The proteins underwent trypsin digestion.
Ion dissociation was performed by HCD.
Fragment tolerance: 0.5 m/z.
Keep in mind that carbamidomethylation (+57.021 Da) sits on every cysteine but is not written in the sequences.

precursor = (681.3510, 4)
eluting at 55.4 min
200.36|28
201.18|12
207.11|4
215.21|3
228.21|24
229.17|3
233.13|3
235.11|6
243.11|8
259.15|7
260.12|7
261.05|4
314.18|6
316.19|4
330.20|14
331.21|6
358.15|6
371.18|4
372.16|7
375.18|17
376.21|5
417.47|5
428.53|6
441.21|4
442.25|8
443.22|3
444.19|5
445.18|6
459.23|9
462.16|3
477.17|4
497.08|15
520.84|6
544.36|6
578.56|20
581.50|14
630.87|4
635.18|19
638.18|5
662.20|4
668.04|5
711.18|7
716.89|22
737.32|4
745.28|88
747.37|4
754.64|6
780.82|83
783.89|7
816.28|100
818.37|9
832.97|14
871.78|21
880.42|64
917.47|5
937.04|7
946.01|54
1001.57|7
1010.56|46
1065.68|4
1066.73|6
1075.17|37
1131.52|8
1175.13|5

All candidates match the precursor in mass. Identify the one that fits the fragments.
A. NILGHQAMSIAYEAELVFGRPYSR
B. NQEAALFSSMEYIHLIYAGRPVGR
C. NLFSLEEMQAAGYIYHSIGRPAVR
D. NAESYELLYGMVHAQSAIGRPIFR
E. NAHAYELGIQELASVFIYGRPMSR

Select C (NLFSLEEMQAAGYIYHSIGRPAVR). b and y ion matches: 4 for A, 7 for B, 22 for C, 2 for D and 6 for E.

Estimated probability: 99%
Fragment matches: 228.21 = b2, 358.15 = b3-NH3, 375.18 = b3, 376.21 = b3 isotope, 442.25 = y4, 444.19 = b4-H2O, 445.18 = b4-NH3, 462.16 = b4, 497.08 = y13^3+ or y9^2+, 578.56 = y10^2+, 635.18 = y11^2+, 716.89 = y19^3+ or y12^2+, 745.28 = y13^2+, 780.82 = y14^2+, 816.28 = y15^2+, 880.42 = y16^2+